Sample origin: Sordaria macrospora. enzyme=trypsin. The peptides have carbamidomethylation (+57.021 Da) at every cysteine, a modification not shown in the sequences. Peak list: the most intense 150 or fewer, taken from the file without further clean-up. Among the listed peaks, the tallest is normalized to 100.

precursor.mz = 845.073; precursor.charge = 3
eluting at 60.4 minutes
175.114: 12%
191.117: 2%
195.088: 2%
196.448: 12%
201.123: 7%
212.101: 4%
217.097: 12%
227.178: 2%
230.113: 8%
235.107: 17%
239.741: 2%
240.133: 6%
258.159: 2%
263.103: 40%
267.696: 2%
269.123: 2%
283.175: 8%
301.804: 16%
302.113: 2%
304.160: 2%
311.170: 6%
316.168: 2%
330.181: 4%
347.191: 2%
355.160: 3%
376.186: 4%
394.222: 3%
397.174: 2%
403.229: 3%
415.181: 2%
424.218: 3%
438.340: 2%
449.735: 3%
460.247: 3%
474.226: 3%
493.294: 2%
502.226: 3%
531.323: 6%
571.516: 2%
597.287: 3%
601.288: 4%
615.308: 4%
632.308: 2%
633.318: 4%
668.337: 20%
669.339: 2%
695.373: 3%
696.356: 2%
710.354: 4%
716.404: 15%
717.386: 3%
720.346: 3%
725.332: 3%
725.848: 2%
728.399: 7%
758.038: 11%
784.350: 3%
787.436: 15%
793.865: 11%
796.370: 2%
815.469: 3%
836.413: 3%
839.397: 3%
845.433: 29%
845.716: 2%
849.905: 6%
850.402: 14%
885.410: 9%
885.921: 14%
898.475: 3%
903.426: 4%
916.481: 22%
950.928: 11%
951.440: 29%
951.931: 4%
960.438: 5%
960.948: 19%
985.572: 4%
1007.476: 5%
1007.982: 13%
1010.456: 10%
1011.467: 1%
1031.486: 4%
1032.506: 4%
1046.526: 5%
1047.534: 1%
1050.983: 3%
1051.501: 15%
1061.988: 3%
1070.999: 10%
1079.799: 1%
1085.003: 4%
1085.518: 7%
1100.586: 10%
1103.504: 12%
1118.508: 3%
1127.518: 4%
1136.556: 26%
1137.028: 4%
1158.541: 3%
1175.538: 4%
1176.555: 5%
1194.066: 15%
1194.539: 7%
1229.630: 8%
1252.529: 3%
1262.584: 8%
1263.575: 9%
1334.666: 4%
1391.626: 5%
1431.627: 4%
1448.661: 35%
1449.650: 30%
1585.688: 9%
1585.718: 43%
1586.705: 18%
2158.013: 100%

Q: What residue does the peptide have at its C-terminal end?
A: R (arginine).

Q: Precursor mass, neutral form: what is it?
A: In daltons, 2532.197, from (m/z − 1.00728) × 3.

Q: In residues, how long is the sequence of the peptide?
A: It has 24 residues.

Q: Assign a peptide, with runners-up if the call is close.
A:
1. FDLGSLMALHGESGSDEAGQKVER (prob. 99%)

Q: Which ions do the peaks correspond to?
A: internal HG = 195.088; internal SL = 201.123; a2 = 235.107; b2 = 263.103; y2 = 304.160; internal LMA = 316.168; b3 = 376.186; y7++ = 394.222; y3 = 403.229; y8-H2O++ = 449.735; b5-H2O = 502.226; y4 = 531.323; b6-H2O = 615.308; b6 = 633.318; y6 = 716.404; y15-H2O++ = 784.350; y7 = 787.436; parent-NH3+++ = 839.397; y16++ = 849.905; y17++ = 885.410; y8-H2O = 898.475; y8 = 916.481; y18++ = 950.928; y19++ = 1007.476; y20++ = 1050.983; y21-NH3++ = 1070.999; y22-NH3++ = 1127.518; y11-NH3 = 1158.541; y11 = 1175.538; y12 = 1262.584; y13 = 1391.626; y14-NH3 = 1431.627; y14 = 1448.661; y15 = 1585.718; y21 = 2158.013

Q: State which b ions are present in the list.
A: b2, b3 and b6.

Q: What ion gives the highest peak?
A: m/z 2158.013 is assigned as y21, that is, the last 21 residues (GSLMALHGESGSDEAGQKVER), charge 1+.

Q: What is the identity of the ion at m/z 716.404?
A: The signal at m/z 716.404 corresponds to y6, namely the last 6 residues (GQKVER), charge 1+.